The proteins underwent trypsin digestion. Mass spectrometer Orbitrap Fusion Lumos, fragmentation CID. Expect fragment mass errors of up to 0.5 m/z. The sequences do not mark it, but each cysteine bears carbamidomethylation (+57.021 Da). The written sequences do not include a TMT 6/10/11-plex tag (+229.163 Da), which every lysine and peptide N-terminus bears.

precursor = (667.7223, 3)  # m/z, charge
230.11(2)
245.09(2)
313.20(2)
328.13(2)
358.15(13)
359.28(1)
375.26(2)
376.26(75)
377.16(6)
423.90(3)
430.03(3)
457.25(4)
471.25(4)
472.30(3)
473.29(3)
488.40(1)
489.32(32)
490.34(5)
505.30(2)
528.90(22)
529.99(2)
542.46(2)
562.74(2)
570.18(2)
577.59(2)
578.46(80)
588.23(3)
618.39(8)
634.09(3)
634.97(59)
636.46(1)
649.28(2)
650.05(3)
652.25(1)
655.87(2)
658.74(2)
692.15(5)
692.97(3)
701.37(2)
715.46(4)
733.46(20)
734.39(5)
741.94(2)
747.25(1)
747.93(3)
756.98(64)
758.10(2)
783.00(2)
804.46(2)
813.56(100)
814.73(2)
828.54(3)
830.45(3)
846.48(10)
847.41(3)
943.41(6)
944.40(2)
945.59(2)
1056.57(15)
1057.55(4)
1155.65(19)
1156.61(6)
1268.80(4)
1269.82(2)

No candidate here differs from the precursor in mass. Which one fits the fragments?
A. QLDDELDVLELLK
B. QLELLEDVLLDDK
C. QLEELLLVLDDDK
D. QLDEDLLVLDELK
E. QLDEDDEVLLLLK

D, QLDEDLLVLDELK. Matching the b and y ions to the spectrum gives 10 for A, 5 for B, 5 for C, 18 for D and 11 for E.

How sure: 99%
Explained peaks: y1 376.26, y2 489.32, y3 618.39, y4 733.46, y5 846.48, y5 2+ 423.90, y6 945.59, y6 2+ 473.29, b5 830.45, b6 943.41, b7 1056.57, b7 2+ 528.90, b8 1155.65, b8 2+ 578.46, b9 2+ 634.97, b11 2+ 756.98, b12 2+ 813.56, y5-H2O 828.54, b11-H2O 2+ 747.93, y1 M+1 377.16, y2 M+1 490.34, y4 M+1 734.39, y5 M+1 847.41, b6 M+1 944.40, b7 M+1 1057.55, b8 M+1 1156.61